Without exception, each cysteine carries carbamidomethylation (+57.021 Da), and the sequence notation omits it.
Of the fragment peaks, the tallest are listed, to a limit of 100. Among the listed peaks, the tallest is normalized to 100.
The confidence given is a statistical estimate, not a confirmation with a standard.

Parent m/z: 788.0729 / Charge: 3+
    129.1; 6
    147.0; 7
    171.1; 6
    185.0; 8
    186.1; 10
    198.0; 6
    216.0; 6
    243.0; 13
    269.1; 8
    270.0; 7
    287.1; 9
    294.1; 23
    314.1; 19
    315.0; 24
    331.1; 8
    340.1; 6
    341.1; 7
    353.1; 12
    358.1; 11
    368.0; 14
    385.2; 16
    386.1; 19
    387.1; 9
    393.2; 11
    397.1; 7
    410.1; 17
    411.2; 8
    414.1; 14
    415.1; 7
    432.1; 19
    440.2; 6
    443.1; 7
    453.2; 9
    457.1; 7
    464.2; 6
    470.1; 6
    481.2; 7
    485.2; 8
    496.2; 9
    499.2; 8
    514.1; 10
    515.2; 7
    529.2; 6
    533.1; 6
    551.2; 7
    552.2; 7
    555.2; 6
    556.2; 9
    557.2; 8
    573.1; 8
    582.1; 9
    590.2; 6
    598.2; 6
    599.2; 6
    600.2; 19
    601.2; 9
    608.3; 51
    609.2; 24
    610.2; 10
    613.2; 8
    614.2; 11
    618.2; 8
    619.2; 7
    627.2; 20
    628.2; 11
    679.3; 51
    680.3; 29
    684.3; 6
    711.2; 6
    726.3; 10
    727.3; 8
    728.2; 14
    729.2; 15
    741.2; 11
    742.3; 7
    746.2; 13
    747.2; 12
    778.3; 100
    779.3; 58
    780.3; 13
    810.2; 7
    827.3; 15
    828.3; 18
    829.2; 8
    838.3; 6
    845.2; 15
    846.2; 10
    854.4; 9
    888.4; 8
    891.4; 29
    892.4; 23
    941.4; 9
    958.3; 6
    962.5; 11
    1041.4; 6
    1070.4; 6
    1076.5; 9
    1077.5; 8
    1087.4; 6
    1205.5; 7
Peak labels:
mz,ion
147.0,y1 +K
294.1,y2 +F
393.2,y3 +V
464.2,y4 +A
551.2,y5 +S
608.3,y6 +G
679.3,y7 +A
340.1,y7²⁺
778.3,y8 +V
891.4,y9 +I
962.5,y10 +A
1076.5,y11 +N
331.1,b3 +TDN
432.1,b4 +T
618.2,b5 +W
746.2,b6 +Q
845.2,b7 +V
958.3,b8 +L
1087.4,b9 +E
129.1,y1-H2O
533.1,y5-H2O
414.1,b4-H2O
600.2,b5-H2O
728.2,b6-H2O
729.2,b6-NH3
827.3,b7-H2O
828.3,b7-NH3
1070.4,b9-NH3
609.2,y6 M+1
680.3,y7 M+1
779.3,y8 M+1
829.2,b7-NH3 M+1
846.2,b7 M+1
Rank 1: TDNTWQVLEAGANAIVAGSAVFK 0.99
Modified residues: none | Formula: C105H164N28O34 | Error: +0.2 ppm | Explained intensity: 50% | Cleavages seen: 18 of 22 | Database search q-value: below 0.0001 | Observed mass: 2361.197 Da | Order taken from the database: T1-N3, A10-A12

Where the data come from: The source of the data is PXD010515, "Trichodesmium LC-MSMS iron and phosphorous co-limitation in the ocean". The sample was sourced from Trichodesmium erythraeum IMS101. Sample details: strain: IMS101. Protease for the digest: trypsin. Measured on Orbitrap Fusion. Fragments were measured at unit resolution, so match them within 0.5 m/z.